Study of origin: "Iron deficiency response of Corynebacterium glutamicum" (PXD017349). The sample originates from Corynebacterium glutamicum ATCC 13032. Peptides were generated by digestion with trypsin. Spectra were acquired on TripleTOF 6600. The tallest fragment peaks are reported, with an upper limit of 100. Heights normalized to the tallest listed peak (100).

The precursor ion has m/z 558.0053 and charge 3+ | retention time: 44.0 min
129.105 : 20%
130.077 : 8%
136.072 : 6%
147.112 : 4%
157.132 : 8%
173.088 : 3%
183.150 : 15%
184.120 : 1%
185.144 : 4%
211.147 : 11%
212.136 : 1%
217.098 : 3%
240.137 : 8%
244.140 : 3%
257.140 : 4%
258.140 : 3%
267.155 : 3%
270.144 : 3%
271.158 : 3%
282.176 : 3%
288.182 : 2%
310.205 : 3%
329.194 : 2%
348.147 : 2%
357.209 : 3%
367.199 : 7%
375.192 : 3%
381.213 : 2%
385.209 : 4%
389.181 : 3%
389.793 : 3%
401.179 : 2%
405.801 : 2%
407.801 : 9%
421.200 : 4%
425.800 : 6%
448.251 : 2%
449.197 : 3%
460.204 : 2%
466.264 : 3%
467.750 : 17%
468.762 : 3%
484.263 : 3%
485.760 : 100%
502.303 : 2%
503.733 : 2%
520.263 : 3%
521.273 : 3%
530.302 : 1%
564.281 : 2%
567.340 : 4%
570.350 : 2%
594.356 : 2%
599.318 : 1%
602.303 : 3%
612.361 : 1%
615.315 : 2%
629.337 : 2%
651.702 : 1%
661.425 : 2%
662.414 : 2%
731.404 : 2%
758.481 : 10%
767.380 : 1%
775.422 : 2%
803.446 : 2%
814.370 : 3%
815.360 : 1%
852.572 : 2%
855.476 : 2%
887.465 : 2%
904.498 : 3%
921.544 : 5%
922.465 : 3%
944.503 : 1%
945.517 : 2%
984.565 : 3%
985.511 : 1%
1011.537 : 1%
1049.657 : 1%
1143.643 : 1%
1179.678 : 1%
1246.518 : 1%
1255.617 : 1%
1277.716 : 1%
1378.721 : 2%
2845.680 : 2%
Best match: LAPLVEKYPSVTVKK - probable
PTMs: none
Calculated monoisotopic mass: 1670.9971 Da
Precursor error: -1.8 ppm
Measured neutral mass: 1670.994 Da
Order not shown by the fragments: L1-P3, L4-K7, S10-K14
Fragment annotation: y1 (147.112), a2 (157.132), b3 (282.176), y6 (661.425), y7 (758.481), y8 (921.544), b11-H2O (1179.678)